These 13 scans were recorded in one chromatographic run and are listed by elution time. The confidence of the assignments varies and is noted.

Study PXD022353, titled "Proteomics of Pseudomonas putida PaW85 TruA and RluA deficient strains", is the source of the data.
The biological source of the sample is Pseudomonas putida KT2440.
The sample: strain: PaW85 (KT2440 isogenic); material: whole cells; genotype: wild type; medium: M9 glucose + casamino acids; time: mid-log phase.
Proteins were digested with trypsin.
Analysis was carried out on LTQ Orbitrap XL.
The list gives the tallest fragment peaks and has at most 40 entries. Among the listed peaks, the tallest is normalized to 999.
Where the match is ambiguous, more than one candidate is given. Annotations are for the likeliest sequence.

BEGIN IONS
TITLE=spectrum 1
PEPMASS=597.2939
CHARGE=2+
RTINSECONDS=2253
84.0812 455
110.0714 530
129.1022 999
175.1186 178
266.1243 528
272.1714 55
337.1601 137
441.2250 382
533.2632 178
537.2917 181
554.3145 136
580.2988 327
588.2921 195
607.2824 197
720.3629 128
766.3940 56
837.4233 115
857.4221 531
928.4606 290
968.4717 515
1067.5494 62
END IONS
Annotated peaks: 110.0714 imm. H, 266.1243 b3, 337.1601 b4, 533.2632 y9^2, 588.2921 parent-H2O^2, 607.2824 y5, 720.3629 y6, 857.4221 y7, 928.4606 y8
Rank 1: AGHAHLYRPGD, probability 0.99
Modified residues: none
Monoisotopic mass: 1192.5738 Da
Mass error: -0.4 ppm
Cleavages seen: 5 of 10
From protein: Precorrin-4 C(11)-methyltransferase (cobM, Q88HF0)
Organism: Pseudomonas putida
Measured neutral mass: 1192.573 Da

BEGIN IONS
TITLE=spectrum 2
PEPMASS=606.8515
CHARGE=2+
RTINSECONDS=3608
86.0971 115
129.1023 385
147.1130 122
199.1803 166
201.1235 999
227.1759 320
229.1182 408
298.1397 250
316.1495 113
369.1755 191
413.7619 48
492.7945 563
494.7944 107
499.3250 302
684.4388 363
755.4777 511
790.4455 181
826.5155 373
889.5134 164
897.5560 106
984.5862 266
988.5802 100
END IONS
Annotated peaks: 86.0971 imm. L/I, 129.1023 y1-H2O, 147.1130 y1, 201.1235 a2, 229.1182 b2, 298.1397 b3-H2O, 316.1495 b3, 369.1755 b4-H2O, 413.7619 y9^2, 492.7945 y11^2, 499.3250 y5, 684.4388 y7, 755.4777 y8, 826.5155 y9, 897.5560 y10, 984.5862 y11
Rank 1: DLSAAAGKPVGVK, probability 0.99
Modified residues: none
Monoisotopic mass: 1211.6874 Da
Mass error: +0.9 ppm
Cleavages seen: 7 of 12
From protein: NADPH-dependent 7-cyano-7-deazaguanine reductase (queF, Q88KX9)
Organism: Pseudomonas putida
Measured neutral mass: 1211.688 Da

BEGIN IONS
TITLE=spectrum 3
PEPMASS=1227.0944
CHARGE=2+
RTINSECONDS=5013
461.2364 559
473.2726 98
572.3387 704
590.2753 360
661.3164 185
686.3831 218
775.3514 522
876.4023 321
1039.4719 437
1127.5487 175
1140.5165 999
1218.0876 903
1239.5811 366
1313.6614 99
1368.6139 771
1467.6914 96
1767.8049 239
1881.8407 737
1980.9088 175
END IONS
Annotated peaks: 461.2364 y4, 473.2726 b5, 572.3387 b6, 590.2753 y5, 661.3164 y6, 686.3831 b7, 775.3514 y7, 876.4023 y8, 1039.4719 y9, 1140.5165 y10, 1218.0876 parent-H2O^2, 1239.5811 y11, 1313.6614 b13, 1368.6139 y12, 1467.6914 y13, 1767.8049 y16, 1881.8407 y17, 1980.9088 y18
Rank 1: VTGSKVNGNEVEVTYTNAEGEQK, probability 0.99
Modified residues: none
Monoisotopic mass: 2452.1718 Da
Mass error: +1.0 ppm
Cleavages seen: 13 of 22
Measured neutral mass: 2452.174 Da

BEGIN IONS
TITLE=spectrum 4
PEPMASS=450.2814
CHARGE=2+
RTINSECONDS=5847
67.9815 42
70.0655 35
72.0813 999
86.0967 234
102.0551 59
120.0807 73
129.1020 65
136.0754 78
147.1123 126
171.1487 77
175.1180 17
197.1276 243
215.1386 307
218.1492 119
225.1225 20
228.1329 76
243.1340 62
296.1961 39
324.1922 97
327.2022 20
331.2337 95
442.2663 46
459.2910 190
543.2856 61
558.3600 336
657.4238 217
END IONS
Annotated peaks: 72.0813 imm. V, 86.0967 imm. L/I, 102.0551 a1, 129.1020 y1-H2O, 147.1123 y1, 215.1386 a2, 218.1492 y2, 225.1225 b2-H2O, 228.1329 VQ internal, 243.1340 b2, 324.1922 b3-H2O, 327.2022 VVQ internal, 331.2337 y3, 442.2663 y4-NH3, 459.2910 y4, 558.3600 y5, 657.4238 y6
Rank 1: ELVVQIAK, probability 0.99
Modified residues: none
Monoisotopic mass: 898.5488 Da
Mass error: -0.6 ppm
Cleavages seen: 6 of 7
From protein: ATP-dependent RNA helicase RhlB (rhlB, Q88NB7)
Organism: Pseudomonas putida
Measured neutral mass: 898.548 Da

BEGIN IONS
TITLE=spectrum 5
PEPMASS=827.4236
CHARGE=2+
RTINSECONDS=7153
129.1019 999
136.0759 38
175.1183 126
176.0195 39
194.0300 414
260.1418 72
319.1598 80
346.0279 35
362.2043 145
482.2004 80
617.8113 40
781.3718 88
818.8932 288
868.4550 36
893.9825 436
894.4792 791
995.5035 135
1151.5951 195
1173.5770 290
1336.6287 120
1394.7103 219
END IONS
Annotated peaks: 129.1019 y1-H2O, 136.0759 imm. Y, 260.1418 b2, 362.2043 y3, 781.3718 y6, 894.4792 y7, 995.5035 y8, 1151.5951 y10, 1394.7103 y12
Rank 1: MKGWGVTIQYQSQK, probability 0.90
Modified residues: none
Monoisotopic mass: 1652.8345 Da
Mass error: -1.1 ppm
Cleavages seen: 6 of 13
From protein: Lipopolysaccharide export system protein LptA (lptA, Q88P98)
Organism: Pseudomonas putida
Measured neutral mass: 1652.833 Da

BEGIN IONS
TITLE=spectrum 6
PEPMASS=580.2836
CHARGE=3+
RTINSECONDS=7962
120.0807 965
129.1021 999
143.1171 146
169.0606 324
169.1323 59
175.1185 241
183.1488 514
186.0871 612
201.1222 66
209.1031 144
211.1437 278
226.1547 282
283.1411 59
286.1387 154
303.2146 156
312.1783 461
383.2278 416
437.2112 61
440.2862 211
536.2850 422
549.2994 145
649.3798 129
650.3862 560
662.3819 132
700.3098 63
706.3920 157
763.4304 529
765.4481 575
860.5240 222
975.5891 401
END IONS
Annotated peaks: 120.0807 imm. F, 175.1185 y1, 209.1031 b2, 312.1783 y2, 437.2112 b4, 536.2850 b5, 649.3798 b6, 700.3098 y5, 706.3920 b7
Rank 1: HAVEVLGFDAC(cam)LDHR, probability 0.99
Modified residues: carbamidomethylation on C11
Monoisotopic mass: 1737.8257 Da
Mass error: +1.9 ppm
Cleavages seen: 8 of 14
From protein: NADPH-dependent curcumin/dihydrocurcumin reductase (curA, Q88K17)
Organism: Pseudomonas putida
Measured neutral mass: 1737.829 Da

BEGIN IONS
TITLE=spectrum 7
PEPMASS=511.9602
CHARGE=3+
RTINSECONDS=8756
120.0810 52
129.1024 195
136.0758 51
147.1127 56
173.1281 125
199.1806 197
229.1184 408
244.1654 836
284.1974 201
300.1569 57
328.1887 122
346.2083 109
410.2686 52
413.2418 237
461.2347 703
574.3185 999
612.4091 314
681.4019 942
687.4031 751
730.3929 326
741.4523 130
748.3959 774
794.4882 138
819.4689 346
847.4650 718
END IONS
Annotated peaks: 129.1024 y1-H2O, 136.0758 imm. Y, 147.1127 y1, 199.1806 a2, 229.1184 LD internal, 346.2083 y3, 461.2347 y4, 574.3185 y5, 687.4031 y6, 730.3929 b6-H2O, 748.3959 b6, 819.4689 a7, 847.4650 b7
Rank 1: LLRDYSVLLDQAK, probability 0.99
Modified residues: none
Monoisotopic mass: 1532.8562 Da
Mass error: +1.6 ppm
Cleavages seen: 6 of 12
From protein: Motility protein fimV (fimV, Q88LE1)
Organism: Pseudomonas putida
Measured neutral mass: 1532.859 Da

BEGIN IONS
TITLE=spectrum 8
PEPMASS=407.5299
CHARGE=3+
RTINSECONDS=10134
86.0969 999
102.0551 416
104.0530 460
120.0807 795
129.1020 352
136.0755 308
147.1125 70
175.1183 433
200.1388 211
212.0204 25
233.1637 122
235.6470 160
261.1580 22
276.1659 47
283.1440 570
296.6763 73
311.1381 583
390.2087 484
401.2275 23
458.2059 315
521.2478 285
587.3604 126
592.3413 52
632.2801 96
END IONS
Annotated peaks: 86.0969 imm. L/I, 102.0551 imm. E, 104.0530 imm. M, 120.0807 imm. F, 136.0755 imm. Y, 175.1183 y1, 233.1637 FI-CO internal, 261.1580 FI internal, 276.1659 y2, 283.1440 a2, 311.1381 b2, 390.2087 y3, 458.2059 b3, 521.2478 y4, 632.2801 y5-H2O
Rank 1: FYFIEMNTR, probability 0.98
Modified residues: none
Monoisotopic mass: 1219.5696 Da
Mass error: -1.4 ppm
Cleavages seen: 6 of 8
From protein: Biotin carboxylase (accC, Q88QD6)
Organism: Pseudomonas putida
Measured neutral mass: 1219.568 Da

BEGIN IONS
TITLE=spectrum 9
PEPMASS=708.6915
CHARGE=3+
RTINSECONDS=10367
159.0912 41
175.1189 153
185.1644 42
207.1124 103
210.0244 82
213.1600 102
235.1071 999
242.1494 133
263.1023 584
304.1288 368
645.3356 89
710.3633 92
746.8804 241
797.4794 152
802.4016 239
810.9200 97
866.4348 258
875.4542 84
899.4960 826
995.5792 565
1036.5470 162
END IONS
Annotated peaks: 159.0912 imm. W, 175.1189 y1, 235.1071 a2, 242.1494 IQ internal, 263.1023 b2, 645.3356 y12-NH3^2, 746.8804 y13^2, 802.4016 y14-NH3^2, 810.9200 y14^2, 866.4348 y15-NH3^2, 899.4960 y8, 1036.5470 y9
Rank 1: DFIQQWQAAHPADQITVR, probability 0.45; DFLQQWQAAHPADQITVR, probability 0.45
Leucine and isoleucine cannot be told apart here.
Measured neutral mass: 2123.053 Da

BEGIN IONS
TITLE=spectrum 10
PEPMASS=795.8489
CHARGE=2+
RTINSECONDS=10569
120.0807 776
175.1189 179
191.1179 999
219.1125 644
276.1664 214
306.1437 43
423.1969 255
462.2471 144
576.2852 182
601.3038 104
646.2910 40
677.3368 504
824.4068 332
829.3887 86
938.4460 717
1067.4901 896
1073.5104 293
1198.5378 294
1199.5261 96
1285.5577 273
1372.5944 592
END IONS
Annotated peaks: 120.0807 imm. F, 175.1189 y1, 191.1179 a2, 219.1125 b2, 276.1664 y2, 306.1437 b3, 462.2471 y3, 576.2852 y4, 677.3368 y5, 824.4068 y6, 938.4460 y7, 1067.4901 y8, 1198.5378 y9, 1285.5577 y10, 1372.5944 y11
Rank 1: AFSSMENFTNWTR, probability 0.90
Modified residues: none
Monoisotopic mass: 1589.6933 Da
Mass error: -6.3 ppm
Cleavages seen: 11 of 12
From protein: Ribosomal RNA small subunit methyltransferase G (rsmG, P0A124)
Organism: Pseudomonas putida
Measured neutral mass: 1589.683 Da

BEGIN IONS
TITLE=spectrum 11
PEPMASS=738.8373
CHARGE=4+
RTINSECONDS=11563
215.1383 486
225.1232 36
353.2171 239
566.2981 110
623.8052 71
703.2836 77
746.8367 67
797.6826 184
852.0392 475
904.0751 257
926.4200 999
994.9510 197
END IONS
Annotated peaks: 215.1383 a2, 225.1232 b2-H2O, 566.2981 y9^2, 623.8052 y10^2, 746.8367 y12^2, 797.6826 y19^3, 852.0392 y20^3, 904.0751 y22^3, 926.4200 y15^2, 994.9510 y16^2
Rank 1: EIGVYC(cam)ELHPFDMDDEAIREFNPR, probability 0.90
Modified residues: carbamidomethylation on C6
Monoisotopic mass: 2951.3218 Da
Mass error: -0.6 ppm
Cleavages seen: 8 of 23
From protein: GMP synthase [glutamine-hydrolyzing] (guaA, Q88P21)
Organism: Pseudomonas putida
Measured neutral mass: 2951.320 Da

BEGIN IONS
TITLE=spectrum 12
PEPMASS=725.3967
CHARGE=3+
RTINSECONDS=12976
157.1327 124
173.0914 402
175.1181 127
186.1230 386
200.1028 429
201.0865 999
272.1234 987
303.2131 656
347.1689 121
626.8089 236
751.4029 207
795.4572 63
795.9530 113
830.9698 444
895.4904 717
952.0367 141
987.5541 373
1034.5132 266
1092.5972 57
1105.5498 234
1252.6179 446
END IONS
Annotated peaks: 173.0914 a2, 175.1181 y1, 201.0865 b2, 272.1234 b3, 303.2131 y2, 751.4029 y6, 795.4572 y14^2, 795.9530 y14^2+i, 830.9698 y15^2, 895.4904 y16^2, 952.0367 y17^2, 987.5541 y18^2, 1092.5972 y9
Rank 1: AEAIEAAEALLNKVGIYDKR, probability 0.90
Modified residues: none
Monoisotopic mass: 2173.1743 Da
Mass error: -2.8 ppm
Cleavages seen: 9 of 19
From protein: Arginine/ornithine transport ATP-binding protein AotP (aotP, Q88R51)
Organism: Pseudomonas putida
Measured neutral mass: 2173.168 Da

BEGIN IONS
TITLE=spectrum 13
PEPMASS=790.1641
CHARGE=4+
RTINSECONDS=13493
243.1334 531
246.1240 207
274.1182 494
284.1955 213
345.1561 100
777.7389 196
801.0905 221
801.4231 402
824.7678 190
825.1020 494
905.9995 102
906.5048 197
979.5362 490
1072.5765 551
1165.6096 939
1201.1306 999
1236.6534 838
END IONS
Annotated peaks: 243.1334 LE internal, 246.1240 SW-CO internal, 274.1182 SW internal, 284.1955 b3, 345.1561 SWA internal, 801.0905 y21^3, 801.4231 y21^3+i, 824.7678 y22^3, 825.1020 y22^3+i, 905.9995 y16^2, 906.5048 y16^2+i, 979.5362 y17^2, 1072.5765 y18^2, 1165.6096 y20^2, 1201.1306 y21^2, 1236.6534 y22^2
Rank 1: AVLESWAAGEWFTSRPAIADKYTLTVFK, probability 0.90
Modified residues: none
Monoisotopic mass: 3156.6284 Da
Mass error: -0.4 ppm
Cleavages seen: 7 of 27
From protein: Aconitate hydratase B (acnB, Q88KF1)
Organism: Pseudomonas putida
Measured neutral mass: 3156.627 Da